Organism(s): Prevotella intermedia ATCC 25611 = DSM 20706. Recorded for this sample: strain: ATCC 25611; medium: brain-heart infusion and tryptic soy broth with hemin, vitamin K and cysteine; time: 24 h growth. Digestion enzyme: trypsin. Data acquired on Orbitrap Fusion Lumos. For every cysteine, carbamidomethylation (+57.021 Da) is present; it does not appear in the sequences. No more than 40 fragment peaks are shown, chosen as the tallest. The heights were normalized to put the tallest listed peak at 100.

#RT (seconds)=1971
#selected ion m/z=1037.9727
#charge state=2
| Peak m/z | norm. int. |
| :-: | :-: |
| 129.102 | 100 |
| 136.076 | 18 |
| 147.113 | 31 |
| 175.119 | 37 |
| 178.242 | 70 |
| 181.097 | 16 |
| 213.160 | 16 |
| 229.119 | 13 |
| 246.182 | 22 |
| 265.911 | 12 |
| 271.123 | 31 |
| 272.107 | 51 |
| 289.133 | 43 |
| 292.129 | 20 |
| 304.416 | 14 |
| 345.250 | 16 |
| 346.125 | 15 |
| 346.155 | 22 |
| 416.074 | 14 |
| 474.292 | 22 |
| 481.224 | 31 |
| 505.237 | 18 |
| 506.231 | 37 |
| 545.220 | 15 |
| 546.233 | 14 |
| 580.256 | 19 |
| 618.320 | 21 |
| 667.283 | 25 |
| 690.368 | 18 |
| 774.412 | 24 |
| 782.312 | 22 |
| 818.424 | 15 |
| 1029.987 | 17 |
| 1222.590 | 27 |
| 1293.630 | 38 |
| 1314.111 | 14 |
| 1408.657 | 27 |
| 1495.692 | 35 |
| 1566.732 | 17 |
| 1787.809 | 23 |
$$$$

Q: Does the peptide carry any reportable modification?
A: Yes. On the peptide: deamidation on N7.

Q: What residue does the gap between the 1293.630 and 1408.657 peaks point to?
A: The spacing of 115.027 matches asparagine (N) with deamidation, whose residue mass is 115.027.

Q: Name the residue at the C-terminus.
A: K, that is, lysine.

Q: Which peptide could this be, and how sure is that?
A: CKGYASN(+0.98)AADFAQSEEVVK (confidence 99%)

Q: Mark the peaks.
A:
- y1-H2O, 129.102
- Y immonium, 136.076
- y1, 147.113
- internal-EV, 229.119
- y2, 246.182
- b2-H2O, 271.123
- b2-NH3, 272.107
- b2, 289.133
- internal-GYA, 292.129
- y3, 345.250
- internal-SEE, 346.125
- b3, 346.155
- y4, 474.292
- b5, 580.256
- b6, 667.283
- y6, 690.368
- b7, 782.312
- y7, 818.424
- y11, 1222.590
- y12, 1293.630
- y13, 1408.657
- y14, 1495.692
- y15, 1566.732

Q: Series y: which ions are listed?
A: y1, y2, y3, y4, y6, y7, y11, y12, y13, y14 and y15.